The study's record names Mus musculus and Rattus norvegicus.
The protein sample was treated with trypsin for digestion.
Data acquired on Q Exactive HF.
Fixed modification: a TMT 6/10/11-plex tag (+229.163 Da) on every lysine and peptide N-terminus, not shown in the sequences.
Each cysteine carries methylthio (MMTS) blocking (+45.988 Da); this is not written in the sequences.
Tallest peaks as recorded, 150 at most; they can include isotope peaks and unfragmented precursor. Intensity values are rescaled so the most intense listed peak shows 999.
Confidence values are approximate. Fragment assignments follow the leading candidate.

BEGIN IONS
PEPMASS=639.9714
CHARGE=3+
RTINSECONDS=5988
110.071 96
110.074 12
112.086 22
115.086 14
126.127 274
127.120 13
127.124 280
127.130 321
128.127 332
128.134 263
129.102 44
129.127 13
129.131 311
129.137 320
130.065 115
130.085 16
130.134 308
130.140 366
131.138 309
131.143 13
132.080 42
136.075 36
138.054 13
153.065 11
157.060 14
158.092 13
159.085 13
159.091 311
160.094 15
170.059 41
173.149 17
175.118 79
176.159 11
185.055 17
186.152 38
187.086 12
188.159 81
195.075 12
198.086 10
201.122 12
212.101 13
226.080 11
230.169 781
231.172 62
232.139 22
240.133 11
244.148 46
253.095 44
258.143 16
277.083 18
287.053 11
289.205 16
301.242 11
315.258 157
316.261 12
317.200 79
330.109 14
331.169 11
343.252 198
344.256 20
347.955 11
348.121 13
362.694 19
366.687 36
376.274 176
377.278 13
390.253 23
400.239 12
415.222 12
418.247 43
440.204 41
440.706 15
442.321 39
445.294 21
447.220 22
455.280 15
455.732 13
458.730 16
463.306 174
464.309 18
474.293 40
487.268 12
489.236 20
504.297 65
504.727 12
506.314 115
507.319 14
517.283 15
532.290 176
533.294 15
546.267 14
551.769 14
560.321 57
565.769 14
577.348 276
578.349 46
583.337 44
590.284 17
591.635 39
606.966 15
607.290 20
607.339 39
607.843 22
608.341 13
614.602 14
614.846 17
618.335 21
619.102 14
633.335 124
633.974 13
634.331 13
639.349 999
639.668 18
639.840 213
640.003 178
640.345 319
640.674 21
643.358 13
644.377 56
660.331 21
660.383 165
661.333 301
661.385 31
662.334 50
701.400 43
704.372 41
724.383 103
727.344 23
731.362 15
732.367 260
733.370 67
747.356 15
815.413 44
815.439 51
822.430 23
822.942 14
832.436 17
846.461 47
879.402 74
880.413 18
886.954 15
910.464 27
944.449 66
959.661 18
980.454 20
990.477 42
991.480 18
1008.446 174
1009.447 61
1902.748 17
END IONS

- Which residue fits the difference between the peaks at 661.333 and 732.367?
  The spacing comes out at 71.034. That corresponds to alanine (A), residue mass 71.037.

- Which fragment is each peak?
  376.274: y1 +K
463.306: y2 +S
577.348: y3 +N
724.383: y4 +M[+15.9949]
362.694: y4²⁺
910.464: y5 +W
455.732: y5²⁺
317.200: b1 +S
418.247: b2 +T
532.290: b3 +N
661.333: b4 +E
732.367: b5 +A
879.402: b6 +M[+15.9949]
1008.446: b7 +E
445.294: y2-H2O
560.321: y3-NH3
660.383: y4-CH4SO
846.461: y5-CH4SO
447.220: y5-NH3²⁺
400.239: b2-H2O
944.449: b7-CH4SO
289.205: a1
390.253: a2
504.297: a3
633.335: a4
704.372: a5
980.454: a7
633.974: precursor-H2O³⁺
277.083: M[+15.9949]E internal
330.109: EAM[+15.9949]-H2O internal
348.121: EAM[+15.9949] internal
159.091: imm(W)
230.169: cleaved tag
126.127: reporter
127.120: reporter
127.124: reporter
127.130: reporter
128.127: reporter
128.134: reporter
129.127: reporter
129.131: reporter
129.137: reporter
130.134: reporter
130.140: reporter
131.138: reporter
131.143: reporter
160.094: imm(W) 13C
231.172: cleaved tag 13C
377.278: y1 13C
464.309: y2 13C
533.294: b3 13C
578.349: y3 13C
661.385: y4-CH4SO 13C
662.334: b4 13C
733.370: b5 13C
880.413: b6 13C
1009.447: b7 13C

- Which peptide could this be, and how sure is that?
  STNEAM[+15.9949]EWM[+15.9949]NSK
P(correct): 0.99

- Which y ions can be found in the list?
  y1, y2, y3, y4 and y5.

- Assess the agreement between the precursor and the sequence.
  The calculated value is m/z 639.9744, and the resulting error is -4.7 ppm.

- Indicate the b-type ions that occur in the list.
  b1, b2, b3, b4, b5, b6 and b7.